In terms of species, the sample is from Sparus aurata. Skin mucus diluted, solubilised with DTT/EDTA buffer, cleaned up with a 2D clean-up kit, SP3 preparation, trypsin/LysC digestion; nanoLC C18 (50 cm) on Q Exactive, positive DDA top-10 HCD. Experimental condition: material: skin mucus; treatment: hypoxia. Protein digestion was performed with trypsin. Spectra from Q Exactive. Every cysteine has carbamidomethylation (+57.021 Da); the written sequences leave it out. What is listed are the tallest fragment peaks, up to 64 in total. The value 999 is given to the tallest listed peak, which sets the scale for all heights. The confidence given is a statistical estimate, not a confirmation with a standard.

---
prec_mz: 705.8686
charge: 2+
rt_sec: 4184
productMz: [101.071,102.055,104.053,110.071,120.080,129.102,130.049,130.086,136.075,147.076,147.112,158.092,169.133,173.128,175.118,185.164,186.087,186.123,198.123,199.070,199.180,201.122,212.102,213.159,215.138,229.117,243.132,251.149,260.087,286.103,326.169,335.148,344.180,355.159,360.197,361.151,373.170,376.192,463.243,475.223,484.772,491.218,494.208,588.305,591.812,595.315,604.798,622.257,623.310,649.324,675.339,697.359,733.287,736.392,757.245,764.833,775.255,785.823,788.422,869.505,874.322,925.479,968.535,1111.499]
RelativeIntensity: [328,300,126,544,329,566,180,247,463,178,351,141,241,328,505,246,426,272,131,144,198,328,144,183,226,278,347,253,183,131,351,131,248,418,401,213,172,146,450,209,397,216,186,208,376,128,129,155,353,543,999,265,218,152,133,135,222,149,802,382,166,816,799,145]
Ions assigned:
675.339,y6
925.479,y8
788.422,y7
110.071,imm. H
649.324,y12^2
175.118,y1
463.243,y8^2
186.087,internal NA
355.159,b4-H2O
360.197,y3
591.812,y11^2
623.310,b6
201.122,a2
229.117,b2
697.359,p-NH3^2
251.149,internal IH
475.223,y4
588.305,y5
260.087,internal N[Deamidated]GS
373.170,b4
736.392,b7
158.092,y1-NH3
595.315,a6
Interpretation: LN[Deamidated]GSIHLSIDNAR [very high]
PTMs: deamidation on N2
Theoretical neutral mass: 1409.7263 Da
Matched intensity: 47%
Bond coverage: 10 of 12
From protein: Keratin, type I cytoskeletal 13-like (LOC115575999, A0A671WD09)
Taxon: Sparus aurata
Neutral mass: 1409.723 Da
Residues whose order the peaks leave open: G3-S4, N11-A12